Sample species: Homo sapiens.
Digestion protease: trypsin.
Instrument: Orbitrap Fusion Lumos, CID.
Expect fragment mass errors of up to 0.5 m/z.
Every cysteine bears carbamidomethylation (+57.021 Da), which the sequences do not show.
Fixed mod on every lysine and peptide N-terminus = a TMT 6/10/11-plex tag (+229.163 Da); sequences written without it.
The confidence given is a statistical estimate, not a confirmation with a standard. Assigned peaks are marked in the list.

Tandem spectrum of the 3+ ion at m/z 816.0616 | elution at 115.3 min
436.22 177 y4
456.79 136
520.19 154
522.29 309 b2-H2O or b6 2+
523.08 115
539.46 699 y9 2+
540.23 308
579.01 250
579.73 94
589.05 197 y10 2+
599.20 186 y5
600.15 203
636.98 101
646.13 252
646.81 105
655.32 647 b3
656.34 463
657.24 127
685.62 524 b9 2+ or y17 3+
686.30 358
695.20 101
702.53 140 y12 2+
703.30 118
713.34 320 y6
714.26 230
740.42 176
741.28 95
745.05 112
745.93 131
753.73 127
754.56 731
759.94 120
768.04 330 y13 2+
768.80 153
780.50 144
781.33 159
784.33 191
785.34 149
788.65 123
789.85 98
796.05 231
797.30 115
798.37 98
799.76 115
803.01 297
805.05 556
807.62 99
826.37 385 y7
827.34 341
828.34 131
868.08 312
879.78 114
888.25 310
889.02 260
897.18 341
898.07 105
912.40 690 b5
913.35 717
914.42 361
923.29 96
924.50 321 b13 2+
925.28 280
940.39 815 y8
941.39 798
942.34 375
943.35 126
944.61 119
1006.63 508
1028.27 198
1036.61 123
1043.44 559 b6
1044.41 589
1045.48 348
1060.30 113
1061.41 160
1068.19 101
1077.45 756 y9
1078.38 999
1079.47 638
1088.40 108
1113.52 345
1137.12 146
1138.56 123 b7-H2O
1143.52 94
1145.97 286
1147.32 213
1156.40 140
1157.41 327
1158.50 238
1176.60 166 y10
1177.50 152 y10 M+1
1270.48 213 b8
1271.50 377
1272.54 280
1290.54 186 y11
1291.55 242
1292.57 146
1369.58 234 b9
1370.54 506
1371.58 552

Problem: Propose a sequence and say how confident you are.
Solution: YFDQEMLNVHNLNYSSSR (prob. 99%)

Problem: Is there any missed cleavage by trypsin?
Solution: No site was missed.